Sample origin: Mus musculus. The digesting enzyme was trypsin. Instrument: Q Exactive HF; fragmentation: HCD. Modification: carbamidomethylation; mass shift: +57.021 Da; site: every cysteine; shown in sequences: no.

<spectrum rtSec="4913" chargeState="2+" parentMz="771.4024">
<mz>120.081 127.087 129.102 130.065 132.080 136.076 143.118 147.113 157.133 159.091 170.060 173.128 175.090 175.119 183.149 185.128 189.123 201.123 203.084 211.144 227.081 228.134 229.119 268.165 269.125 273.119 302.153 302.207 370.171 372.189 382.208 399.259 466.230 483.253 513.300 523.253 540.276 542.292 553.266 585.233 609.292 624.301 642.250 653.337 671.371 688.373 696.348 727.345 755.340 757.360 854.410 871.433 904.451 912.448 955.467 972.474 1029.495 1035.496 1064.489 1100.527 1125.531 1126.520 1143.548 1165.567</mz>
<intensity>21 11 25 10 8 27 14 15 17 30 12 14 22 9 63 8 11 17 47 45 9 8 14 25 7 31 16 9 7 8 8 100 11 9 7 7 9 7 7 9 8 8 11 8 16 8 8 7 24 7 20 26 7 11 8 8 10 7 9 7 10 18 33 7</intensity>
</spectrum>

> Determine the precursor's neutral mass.
Subtract 1.00728 from the m/z and multiply the result by 2: 1540.790 Da.

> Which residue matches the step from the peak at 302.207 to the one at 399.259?
The two peaks differ by 97.052; this matches proline (P), residue mass 97.053.

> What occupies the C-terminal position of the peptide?
Residue: leucine or isoleucine (L/I).

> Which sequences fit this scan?
AMVENGGLVTGNPLGI
Assignment confidence: confident, 99%

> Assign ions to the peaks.
175.090 a2 | 189.123 y2 | 203.084 b2 | 228.134 internal-GGL | 268.165 internal-PLG | 269.125 internal-GNP | 273.119 internal-TGN | 302.153 b3 | 302.207 y3 | 370.171 internal-TGNP | 372.189 internal-VTGN | 382.208 internal-GNPL | 399.259 y4 | 513.300 y5 | 585.233 b6-17 | 642.250 b7-17 | 671.371 y7 | 755.340 b8-17 | 854.410 b9-17 | 871.433 b9 | 972.474 b10 | 1029.495 b11 | 1125.531 b12-18 | 1126.520 b12-17 | 1143.548 b12

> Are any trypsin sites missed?
None present.